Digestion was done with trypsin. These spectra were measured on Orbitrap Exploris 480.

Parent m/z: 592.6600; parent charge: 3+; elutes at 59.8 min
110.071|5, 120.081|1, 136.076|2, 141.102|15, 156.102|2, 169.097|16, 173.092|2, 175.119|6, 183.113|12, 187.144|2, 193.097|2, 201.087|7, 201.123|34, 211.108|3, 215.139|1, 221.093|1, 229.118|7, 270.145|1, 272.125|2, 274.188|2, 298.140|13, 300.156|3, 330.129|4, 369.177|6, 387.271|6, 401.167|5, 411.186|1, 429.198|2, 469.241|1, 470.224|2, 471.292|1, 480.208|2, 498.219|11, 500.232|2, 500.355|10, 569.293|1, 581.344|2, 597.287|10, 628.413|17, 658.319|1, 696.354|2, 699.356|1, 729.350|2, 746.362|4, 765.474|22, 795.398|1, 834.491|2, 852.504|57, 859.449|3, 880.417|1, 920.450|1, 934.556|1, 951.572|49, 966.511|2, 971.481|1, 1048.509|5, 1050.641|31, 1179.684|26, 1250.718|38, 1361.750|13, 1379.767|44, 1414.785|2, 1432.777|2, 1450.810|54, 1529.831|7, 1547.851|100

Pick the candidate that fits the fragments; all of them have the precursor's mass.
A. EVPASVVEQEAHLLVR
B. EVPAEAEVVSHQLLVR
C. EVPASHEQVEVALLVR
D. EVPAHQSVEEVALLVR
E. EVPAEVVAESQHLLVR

EVPAEAEVVSHQLLVR, candidate B. How many b and y ions does each candidate match? 8 for A, 16 for B, 8 for C, 8 for D and 11 for E.

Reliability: 99%
Ion assignments:
imm H: 110.07
PA-CO internal: 141.10
PA internal: 169.10
AE-CO internal: 173.09
y1+: 175.12
AE internal: 201.09
a2+: 201.12
b2-H2O+: 211.11
b2+: 229.12
AEA internal: 272.13
y2+: 274.19
PAE internal: 298.14
AEV internal: 300.16
EAE internal: 330.13
PAEA internal: 369.18
y3+: 387.27
AEAE internal: 401.17
EAEV internal: 429.20
PAEAE internal: 498.22
y4+: 500.36
a6+: 569.29
y10-H2O++: 581.34
b6+: 597.29
y5+: 628.41
y6+: 765.47
y7-H2O+: 834.49
y7+: 852.50
y8+: 951.57
y9+: 1050.64
y10+: 1179.68
y11+: 1250.72
y12-H2O+: 1361.75
y12+: 1379.77
y13-H2O+: 1432.78
y13+: 1450.81
y14-H2O+: 1529.83
y14+: 1547.85